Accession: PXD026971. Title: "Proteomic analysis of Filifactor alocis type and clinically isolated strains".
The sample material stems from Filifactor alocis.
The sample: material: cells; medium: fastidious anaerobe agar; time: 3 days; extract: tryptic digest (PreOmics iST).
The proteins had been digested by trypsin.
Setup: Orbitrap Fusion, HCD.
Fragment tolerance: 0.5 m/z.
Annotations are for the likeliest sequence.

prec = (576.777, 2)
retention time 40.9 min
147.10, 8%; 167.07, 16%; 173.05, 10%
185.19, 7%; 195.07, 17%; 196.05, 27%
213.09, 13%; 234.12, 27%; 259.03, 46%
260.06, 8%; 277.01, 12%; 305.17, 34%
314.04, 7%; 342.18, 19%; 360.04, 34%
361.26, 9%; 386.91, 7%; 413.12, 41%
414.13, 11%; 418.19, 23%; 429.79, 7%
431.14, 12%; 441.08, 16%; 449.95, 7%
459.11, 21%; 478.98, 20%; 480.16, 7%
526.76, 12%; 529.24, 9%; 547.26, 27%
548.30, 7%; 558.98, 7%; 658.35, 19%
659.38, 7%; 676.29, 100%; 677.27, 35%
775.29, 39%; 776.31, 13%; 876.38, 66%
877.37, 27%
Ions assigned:
ion	m/z
y1 +K	147.10
y2 +S	234.12
y3 +A	305.17
y4 +L	418.19
y5 +E	547.26
y6 +E	676.29
y7 +V	775.29
y8 +T	876.38
b2 +EM[Oxidation]	277.01
y5-H2O	529.24
y6-H2O	658.35
y8-H2O^2	429.79
b2-H2O	259.03
b3-H2O	360.04
b4-H2O	459.11
y5 iso1	548.30
y6-H2O iso1	659.38
y6 iso1	677.27
y7 iso1	776.31
y8 iso1	877.37
First choice: EM[Oxidation]TVEELASK
Posterior probability: 99%
Mods: oxidation on M2; Backbone bonds with an ion: 8 of 9; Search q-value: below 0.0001; Measured neutral mass: 1151.539 Da; Stretches of unproven order: E1-M2